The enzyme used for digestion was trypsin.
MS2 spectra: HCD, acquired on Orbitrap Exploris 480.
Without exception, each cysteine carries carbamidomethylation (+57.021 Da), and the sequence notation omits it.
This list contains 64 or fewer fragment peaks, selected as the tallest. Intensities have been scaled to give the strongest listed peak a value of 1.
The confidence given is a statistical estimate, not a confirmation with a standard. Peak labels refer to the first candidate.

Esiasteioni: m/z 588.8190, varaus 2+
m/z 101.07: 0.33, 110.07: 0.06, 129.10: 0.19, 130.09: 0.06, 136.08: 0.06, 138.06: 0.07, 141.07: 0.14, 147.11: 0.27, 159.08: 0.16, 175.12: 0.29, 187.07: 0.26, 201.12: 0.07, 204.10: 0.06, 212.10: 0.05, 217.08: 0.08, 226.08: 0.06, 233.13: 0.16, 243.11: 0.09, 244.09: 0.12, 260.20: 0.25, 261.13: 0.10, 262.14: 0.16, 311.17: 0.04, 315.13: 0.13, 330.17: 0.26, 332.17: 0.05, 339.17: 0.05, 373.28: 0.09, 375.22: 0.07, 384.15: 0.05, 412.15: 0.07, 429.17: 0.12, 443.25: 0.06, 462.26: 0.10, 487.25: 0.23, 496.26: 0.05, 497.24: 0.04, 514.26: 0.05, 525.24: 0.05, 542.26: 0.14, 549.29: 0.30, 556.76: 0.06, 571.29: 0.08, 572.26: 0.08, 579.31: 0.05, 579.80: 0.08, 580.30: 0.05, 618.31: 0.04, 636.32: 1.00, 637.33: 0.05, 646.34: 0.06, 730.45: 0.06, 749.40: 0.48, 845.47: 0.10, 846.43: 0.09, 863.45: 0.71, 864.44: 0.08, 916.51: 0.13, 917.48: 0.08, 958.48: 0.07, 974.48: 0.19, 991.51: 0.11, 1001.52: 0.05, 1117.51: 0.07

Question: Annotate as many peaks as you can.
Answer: y1-H2O = 129.10, y1-NH3 = 130.09, y1 = 147.11, a2 = 233.13, y2 = 260.20, b2 = 261.13, b3 = 332.17, y3 = 375.22, y7 = 730.45, y8 = 845.47, y9 = 916.51

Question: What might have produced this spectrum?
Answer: M[Oxidation]LADAGVKDLK 0.99
Another precursor seems to contribute: ADQNLSSSLDK/2 at m/z 589.29, with b2 = 187.07, y2 = 262.14, b3 = 315.13, b4 = 429.17, y4 = 462.26, b5 = 542.26, y5 = 549.29, y6 = 636.32, y7 = 749.40, y8 = 863.45, y9 = 991.51